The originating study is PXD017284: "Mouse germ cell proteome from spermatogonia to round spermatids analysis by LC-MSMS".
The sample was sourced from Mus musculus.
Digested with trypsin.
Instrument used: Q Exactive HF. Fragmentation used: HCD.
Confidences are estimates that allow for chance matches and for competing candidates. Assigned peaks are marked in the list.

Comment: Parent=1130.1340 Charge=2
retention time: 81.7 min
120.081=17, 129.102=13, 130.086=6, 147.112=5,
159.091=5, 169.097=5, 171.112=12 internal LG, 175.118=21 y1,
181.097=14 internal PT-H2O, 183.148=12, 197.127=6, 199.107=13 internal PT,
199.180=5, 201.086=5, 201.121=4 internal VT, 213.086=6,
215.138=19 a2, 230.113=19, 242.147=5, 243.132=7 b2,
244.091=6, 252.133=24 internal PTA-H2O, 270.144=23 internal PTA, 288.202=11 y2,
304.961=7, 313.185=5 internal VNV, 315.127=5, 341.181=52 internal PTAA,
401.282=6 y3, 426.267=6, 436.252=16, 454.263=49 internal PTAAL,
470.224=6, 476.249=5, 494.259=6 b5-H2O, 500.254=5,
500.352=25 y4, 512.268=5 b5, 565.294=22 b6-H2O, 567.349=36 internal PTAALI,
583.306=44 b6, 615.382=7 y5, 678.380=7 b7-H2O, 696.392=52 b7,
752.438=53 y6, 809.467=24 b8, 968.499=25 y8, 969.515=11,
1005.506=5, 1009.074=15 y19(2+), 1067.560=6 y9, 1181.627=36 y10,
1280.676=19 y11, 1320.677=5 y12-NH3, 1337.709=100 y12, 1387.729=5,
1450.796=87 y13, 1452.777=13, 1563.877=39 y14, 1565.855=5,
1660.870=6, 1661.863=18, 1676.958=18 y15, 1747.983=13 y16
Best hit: EIPTAALILGVNVTDHDVILR
Confidence in the match: very high
Intensity explained: 80%; From protein: Origin recognition complex subunit 3 (Orc3, Q9JK30); Protein's organism: Mus musculus